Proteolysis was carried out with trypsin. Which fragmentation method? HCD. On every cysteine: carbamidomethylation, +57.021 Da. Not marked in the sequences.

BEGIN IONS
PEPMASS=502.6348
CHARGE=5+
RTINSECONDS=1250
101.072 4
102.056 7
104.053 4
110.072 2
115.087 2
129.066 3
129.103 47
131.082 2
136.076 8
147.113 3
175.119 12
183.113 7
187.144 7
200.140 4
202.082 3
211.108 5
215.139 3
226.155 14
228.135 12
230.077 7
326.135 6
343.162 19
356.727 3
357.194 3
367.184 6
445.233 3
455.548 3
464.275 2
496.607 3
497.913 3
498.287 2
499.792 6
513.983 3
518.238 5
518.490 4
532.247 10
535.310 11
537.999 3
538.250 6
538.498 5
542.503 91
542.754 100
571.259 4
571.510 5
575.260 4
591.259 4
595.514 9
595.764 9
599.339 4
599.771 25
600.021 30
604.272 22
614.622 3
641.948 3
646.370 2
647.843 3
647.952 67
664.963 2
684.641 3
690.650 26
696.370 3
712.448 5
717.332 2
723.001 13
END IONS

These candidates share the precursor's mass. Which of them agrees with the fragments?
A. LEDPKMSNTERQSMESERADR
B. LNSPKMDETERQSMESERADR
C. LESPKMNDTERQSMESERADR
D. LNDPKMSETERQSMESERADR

Best fit: D
The b and y ions that match come to 5 for A, 7 for B, 5 for C and 12 for D.

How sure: firm, 99%
Annotated peaks: Q immonium = 101.072, E immonium = 102.056, M immonium = 104.053, y1 = 175.119, a2 = 200.140, b2-NH3 = 211.108, b2 = 228.135, b3-NH3 = 326.135, b3 = 343.162, internal PKM = 357.194, y6(2+) = 367.184, y11(3+) = 455.548, y13(3+) = 532.247, y14(3+) = 575.260, y10-H2O(2+) = 595.764, y15(3+) = 604.272, y16(3+) = 647.952, b17(3+) = 664.963, y17(3+) = 690.650, y18(3+) = 723.001